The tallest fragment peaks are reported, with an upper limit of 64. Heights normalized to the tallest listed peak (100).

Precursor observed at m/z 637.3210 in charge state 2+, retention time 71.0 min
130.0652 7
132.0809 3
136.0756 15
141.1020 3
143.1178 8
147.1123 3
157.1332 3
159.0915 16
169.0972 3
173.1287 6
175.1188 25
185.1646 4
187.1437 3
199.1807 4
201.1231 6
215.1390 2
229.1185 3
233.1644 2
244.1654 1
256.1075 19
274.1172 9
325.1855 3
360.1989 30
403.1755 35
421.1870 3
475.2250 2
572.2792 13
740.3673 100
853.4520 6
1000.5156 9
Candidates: {"WSFLPAPDGGAR": "99%"}
Precursor mass error: +1.8 ppm
Intensity explained: 79%
Measured neutral mass: 1272.627 Da
Order not fixed by the main ion series: W1-S2, P5-A6, G9-A11
Marked peaks:
141.1020 int. PA-CO
159.0915 imm W
169.0972 int. PA
175.1188 y_1
256.1075 b_2-H2O
274.1172 b_2
360.1989 y_4
403.1755 b_3-H2O
421.1870 b_3
475.2250 y_5
572.2792 y_6
740.3673 y_8
853.4520 y_9
1000.5156 y_10

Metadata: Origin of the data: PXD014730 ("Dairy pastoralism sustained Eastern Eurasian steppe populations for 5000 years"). The sample: organism: Homo sapiens (ancient); material: dental calculus; extract: demineralized, SP3 protein extraction. Proteins were cut into peptides with trypsin. What were the spectra measured on? Q Exactive.